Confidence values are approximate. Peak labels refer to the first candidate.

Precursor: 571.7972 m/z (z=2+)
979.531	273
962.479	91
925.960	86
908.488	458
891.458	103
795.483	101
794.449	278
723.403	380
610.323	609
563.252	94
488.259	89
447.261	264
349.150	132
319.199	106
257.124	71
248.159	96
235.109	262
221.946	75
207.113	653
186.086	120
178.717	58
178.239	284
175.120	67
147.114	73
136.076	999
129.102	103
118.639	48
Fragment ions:
- y1, 147.114
- y2, 248.159
- y3, 319.199
- y5, 447.261
- y6, 610.323
- y7, 723.403
- y8, 794.449
- y9, 908.488
- y10, 979.531
- b2, 235.109
- b3, 349.150
- y1-18, 129.102
- y9-17, 891.458
- y10-17, 962.479
- a2, 207.113
- int ANA, 257.124
- immonium Y, 136.076
Top candidate: YANALYGAATK
ID confidence: 99%
Calculated monoisotopic mass: 1141.5768 Da; Precursor error: +2.7 ppm; Explained intensity: 83%; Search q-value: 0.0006; From protein: Uncharacterized protein (I4F81_002278, A0ACC3BNW6); Residues: 12-22

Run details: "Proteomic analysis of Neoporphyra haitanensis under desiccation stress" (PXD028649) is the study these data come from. Origin (species): Pyropia haitanensis. Experimental condition: material: thalli; treatment: hydrated (control). The digesting enzyme was trypsin. Mass spectrometer Orbitrap Fusion Lumos, fragmentation HCD.